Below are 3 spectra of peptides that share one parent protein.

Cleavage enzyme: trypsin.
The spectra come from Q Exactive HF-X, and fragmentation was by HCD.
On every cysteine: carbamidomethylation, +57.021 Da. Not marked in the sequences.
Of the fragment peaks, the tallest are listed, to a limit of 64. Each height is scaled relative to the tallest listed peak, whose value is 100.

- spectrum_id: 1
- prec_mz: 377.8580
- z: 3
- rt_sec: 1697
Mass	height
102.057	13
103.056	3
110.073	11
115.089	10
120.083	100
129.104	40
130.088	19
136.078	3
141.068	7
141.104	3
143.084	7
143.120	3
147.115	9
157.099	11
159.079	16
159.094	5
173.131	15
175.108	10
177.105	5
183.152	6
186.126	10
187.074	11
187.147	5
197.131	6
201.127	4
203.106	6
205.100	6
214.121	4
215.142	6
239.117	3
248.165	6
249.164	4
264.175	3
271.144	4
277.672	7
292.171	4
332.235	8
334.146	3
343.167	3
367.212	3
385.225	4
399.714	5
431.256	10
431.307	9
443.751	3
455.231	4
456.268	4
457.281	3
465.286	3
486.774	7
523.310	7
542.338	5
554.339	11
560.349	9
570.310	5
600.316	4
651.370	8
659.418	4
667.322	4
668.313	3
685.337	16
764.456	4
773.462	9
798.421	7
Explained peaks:
102.057: immonium E
110.073: immonium H
120.083: immonium F
129.104: y1-H2O+
130.088: y1-NH3+
147.115: y1+
177.105: a2+
205.100: b2+
248.165: y2+
334.146: b3+
343.167: y6++
367.212: y3-H2O+
385.225: y3+
399.714: y7++
455.231: y8-H2O++
456.268: y4+
570.310: y5+
667.322: y6-H2O+
668.313: y6-NH3+
685.337: y6+
798.421: y7+
Suggested sequence: FGEIDNAHTK
Confidence: almost certain, 99%
Other candidates: none in contention
Looks chimeric with: TTGVNVEVGKK, charge 3, m/z 377.89; its peaks: b2+ 203.106, y3+ 332.235, y4+ 431.307, y5+ 560.349, y6+ 659.418, y7+ 773.462

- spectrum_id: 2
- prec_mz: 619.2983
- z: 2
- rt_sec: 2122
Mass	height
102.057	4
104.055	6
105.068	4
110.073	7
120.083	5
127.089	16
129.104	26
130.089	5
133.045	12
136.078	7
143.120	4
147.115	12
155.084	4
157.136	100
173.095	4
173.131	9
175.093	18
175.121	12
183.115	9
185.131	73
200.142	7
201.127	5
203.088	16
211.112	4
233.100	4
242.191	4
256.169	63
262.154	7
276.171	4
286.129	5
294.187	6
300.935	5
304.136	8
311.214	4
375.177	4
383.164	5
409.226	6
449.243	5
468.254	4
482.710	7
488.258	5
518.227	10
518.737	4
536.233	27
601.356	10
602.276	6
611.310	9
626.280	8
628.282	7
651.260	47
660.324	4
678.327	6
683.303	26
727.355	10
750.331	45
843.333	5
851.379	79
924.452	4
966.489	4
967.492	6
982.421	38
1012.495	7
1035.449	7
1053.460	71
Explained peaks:
104.055: immonium M
133.045: immonium C(cam)
157.136: a2+
173.131: TV-CO internal
175.093: AM-CO internal
175.121: y1+
183.115: TV-H2O internal
185.131: b2+
201.127: TV internal
203.088: AM internal
233.100: MT internal
256.169: b3+
262.154: y2+
304.136: AMT internal
482.710: y8-H2O++
488.258: b5+
518.227: y9-H2O++
536.233: y4+
651.260: y5+
750.331: y6+
851.379: y7+
982.421: y8+
1035.449: y9-H2O+
1053.460: y9+
Suggested sequence: AIAMTVDCNSR
Confidence: almost certain, 99%
Other candidates: none in contention
Looks chimeric with: EAGVHTTIDSCGGCFSR, charge 3, m/z 618.61; its peaks: y3+ 409.226, y5+ 626.280, y6+ 683.303, y7+ 843.333, b9+ 924.452

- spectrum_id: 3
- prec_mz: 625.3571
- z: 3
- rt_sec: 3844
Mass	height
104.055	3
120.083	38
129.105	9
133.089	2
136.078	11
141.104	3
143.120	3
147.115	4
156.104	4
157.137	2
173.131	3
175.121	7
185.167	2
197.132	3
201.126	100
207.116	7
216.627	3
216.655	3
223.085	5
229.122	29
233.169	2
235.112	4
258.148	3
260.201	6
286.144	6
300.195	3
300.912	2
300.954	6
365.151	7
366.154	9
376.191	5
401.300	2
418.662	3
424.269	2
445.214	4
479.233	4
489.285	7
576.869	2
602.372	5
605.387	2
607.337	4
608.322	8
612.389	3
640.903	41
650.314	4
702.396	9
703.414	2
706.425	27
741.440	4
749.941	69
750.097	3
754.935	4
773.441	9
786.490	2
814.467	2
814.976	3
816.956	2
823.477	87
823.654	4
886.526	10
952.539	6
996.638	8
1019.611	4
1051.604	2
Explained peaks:
104.055: immonium M
120.083: immonium F
175.121: y1+
201.126: a2+
207.116: FS-CO internal
229.122: b2+
235.112: FS internal
366.154: FSM internal
376.191: b3+
445.214: b4-H2O+
489.285: y4+
576.869: y10++
602.372: y5+
612.389: y11++
640.903: y12++
706.425: y13++
749.941: y14++
786.490: y7+
814.467: y15-H2O++
823.477: y15++
996.638: y9+
Suggested sequence: DIFSMGARPIALLNSLR
Confidence: almost certain, 99%
Other candidates: none in contention

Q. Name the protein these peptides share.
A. Phosphoribosylformylglycinamidine synthase subunit PurL (purL, A0A1D2LE28, Brochothrix thermosphacta).

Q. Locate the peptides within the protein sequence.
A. DIFSMGARPIALLNSLR (122-138), FGEIDNAHTK (139-148), AIAMTVDCNSR (459-469).

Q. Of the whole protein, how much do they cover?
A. 38 out of 739 residues (5%).